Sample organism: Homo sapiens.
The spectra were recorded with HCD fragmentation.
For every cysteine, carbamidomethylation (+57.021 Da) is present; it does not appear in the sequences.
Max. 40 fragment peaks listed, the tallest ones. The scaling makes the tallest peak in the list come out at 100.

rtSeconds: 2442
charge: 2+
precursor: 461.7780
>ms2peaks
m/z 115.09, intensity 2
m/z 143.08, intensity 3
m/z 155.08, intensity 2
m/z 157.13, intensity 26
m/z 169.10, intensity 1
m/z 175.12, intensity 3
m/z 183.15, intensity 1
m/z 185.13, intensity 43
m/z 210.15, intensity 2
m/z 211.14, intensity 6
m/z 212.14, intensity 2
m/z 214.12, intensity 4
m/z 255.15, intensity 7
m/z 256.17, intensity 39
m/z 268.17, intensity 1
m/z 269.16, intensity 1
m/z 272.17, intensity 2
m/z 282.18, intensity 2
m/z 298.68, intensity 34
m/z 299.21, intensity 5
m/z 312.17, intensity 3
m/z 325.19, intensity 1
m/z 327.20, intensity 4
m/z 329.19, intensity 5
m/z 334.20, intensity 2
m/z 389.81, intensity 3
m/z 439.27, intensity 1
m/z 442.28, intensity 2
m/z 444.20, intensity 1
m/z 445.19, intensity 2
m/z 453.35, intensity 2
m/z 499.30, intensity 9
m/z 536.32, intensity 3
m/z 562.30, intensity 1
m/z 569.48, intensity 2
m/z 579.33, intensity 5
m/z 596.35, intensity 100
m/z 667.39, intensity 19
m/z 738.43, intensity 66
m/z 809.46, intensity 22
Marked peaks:
175.12 → y1
272.17 → y2
329.19 → y3
442.28 → y4
499.30 → y5
596.35 → y6
298.68 → y6 2+
667.39 → y7
334.20 → y7 2+
738.43 → y8
809.46 → y9
185.13 → b2
256.17 → b3
327.20 → b4
255.15 → y2-NH3
312.17 → y3-NH3
579.33 → y6-NH3
157.13 → a2
299.21 → a4
115.09 → int AA-CO
143.08 → int AA
155.08 → int PG
169.10 → int AP
214.12 → int AAA
268.17 → int PGL
325.19 → int PGLG
Call: LAAAPGLGPR (0.99)
Elemental formula: C41H71N13O11 | Calculated mass: 921.5396 Da | Mass error: +2.0 ppm | Intensity explained: 93% | Backbone bonds with an ion: 9 of 9 | Source protein: Uncharacterized protein CXorf38 (CXorf38, Q8TB03) | Location: 48-57 | Protein's organism: Homo sapiens | Neutral mass: 921.541 Da